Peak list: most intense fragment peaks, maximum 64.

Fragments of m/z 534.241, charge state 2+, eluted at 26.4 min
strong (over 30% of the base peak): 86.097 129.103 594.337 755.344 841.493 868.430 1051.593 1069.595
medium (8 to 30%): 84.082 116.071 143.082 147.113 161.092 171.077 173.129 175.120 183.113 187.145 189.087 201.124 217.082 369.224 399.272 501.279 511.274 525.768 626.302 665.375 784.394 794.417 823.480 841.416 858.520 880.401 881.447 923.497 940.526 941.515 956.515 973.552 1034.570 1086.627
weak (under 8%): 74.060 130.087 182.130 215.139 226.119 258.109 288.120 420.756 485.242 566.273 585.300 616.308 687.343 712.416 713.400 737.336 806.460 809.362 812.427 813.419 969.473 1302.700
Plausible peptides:
1. STANEENFR [90%]
PTMs: none; Elemental formula: C43H66N14O18; Calculated mass: 1066.4680 Da; Matched intensity: 6%; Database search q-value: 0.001; From protein: Tensin-1 (TNS1, Q9HBL0); Position in protein: 154-162; Taxon: Homo sapiens; Residues the ladder does not order: S1-T2, A3-F8
Marked peaks: 74.060 (Imm-T); 161.092 (a2+); 171.077 (b2-H2O+); 175.120 (y1+); 189.087 (b2+)

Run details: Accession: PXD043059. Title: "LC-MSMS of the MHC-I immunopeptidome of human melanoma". Source organism: Homo sapiens. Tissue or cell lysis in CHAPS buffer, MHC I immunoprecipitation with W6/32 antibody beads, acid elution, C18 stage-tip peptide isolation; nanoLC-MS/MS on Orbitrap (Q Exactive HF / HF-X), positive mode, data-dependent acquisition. Sample details: extract: MHC class I immunoprecipitated peptides. Digestion: none; peptides measured without protease treatment.